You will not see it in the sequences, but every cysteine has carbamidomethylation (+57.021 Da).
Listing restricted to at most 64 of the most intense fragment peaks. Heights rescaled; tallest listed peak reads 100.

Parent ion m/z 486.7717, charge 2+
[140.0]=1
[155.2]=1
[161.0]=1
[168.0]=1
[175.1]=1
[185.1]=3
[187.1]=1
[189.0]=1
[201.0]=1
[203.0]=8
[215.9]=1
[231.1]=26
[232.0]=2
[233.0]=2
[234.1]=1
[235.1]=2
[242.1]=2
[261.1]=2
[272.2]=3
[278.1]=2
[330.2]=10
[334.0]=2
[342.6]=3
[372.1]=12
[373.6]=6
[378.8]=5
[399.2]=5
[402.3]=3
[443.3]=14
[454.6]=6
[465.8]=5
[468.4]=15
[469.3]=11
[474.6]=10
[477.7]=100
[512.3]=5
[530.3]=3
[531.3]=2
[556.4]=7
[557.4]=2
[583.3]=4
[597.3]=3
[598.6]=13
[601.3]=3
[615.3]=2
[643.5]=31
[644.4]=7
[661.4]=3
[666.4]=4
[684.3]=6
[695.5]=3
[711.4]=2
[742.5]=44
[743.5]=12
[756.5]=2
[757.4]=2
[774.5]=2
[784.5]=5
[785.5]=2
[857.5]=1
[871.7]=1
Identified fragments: 155.2 (y1 +K(+8)), 643.5 (y5), 742.5 (y6 +V), 372.1 (y6^2), 231.1 (b2 +DD), 330.2 (b3 +V), 203.0 (a2), 477.7 (p-H2O^2), 644.4 (y5 M+1), 743.5 (y6 M+1)
Suggested sequence: DDVK(+8)K(+8)ESK(+8), about even or AGTRGLQGGR, less likely
More than one sequence is compatible with the scan.

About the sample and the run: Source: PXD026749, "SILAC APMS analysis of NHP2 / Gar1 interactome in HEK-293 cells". Sampled organism(s): Homo sapiens. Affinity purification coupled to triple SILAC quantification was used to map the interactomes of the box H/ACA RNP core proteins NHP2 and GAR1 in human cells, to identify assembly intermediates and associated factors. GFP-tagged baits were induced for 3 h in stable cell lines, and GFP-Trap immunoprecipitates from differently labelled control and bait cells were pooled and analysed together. Experimental condition: strain: HEK293 Flp-In T-REx; material: GFP-Trap immunoprecipitate from whole-cell extract; treatment: doxycycline induction of GFP-tagged bait; time: 3 h induction; extract: SDS-PAGE gel slices, in-gel trypsin digest; mixed silac conditions: parental control cells (light), GFP-NHP2 (medium), GFP-GAR1 (heavy). Digested with trypsin. Tandem mass spectra were obtained on LTQ Orbitrap Elite. MS2 resolution: low (0.5 m/z tolerance).